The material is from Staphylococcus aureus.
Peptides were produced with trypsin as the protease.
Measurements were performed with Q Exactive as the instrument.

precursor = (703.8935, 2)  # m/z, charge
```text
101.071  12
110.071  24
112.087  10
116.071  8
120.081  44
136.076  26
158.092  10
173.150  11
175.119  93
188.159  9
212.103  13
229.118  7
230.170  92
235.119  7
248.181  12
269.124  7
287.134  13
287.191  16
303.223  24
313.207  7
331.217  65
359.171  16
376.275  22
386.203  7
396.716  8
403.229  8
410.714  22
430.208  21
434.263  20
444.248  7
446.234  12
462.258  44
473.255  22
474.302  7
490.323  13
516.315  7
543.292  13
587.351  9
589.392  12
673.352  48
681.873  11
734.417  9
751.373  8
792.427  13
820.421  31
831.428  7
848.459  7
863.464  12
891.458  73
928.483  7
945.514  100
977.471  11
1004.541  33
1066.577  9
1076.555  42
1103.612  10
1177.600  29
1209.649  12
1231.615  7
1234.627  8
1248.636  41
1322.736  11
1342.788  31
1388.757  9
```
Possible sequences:
1) (tmt)-TMPNFAIVER | 0.90
Monoisotopic mass: 1405.7591 Da; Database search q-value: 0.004; Measured neutral mass: 1405.772 Da; Residues whose order the peaks leave open: none
Peak annotations: y1 +R at 175.119 | y3 +VE at 403.229 | y4 +I at 516.315 | y5 +A at 587.351 | y6 +F at 734.417 | y7 +N at 848.459 | y8 +P at 945.514 | y8^2+ at 473.255 | y9 +M at 1076.555 | b1 +(tmt)-T at 331.217 | b2 +M at 462.258 | b4 +PN at 673.352 | b5 +F at 820.421 | b6 +A at 891.458 | b7 +I at 1004.541 | b8 +V at 1103.612 | y1-NH3 at 158.092 | y2-NH3 at 287.134 | y3-NH3 at 386.203 | y7-NH3 at 831.428 | y8-NH3 at 928.483 | b2-H2O at 444.248 | a1 at 303.223 | a2 at 434.263 | a5 at 792.427 | a6 at 863.464 | internal-PN at 212.103 | internal-VE at 229.118 | internal-PNF at 359.171 | internal-PNFA at 430.208 | internal-PNFAI at 543.292 | imm(R-NH3) at 112.087 | imm(F) at 120.081 | tag ion at 230.170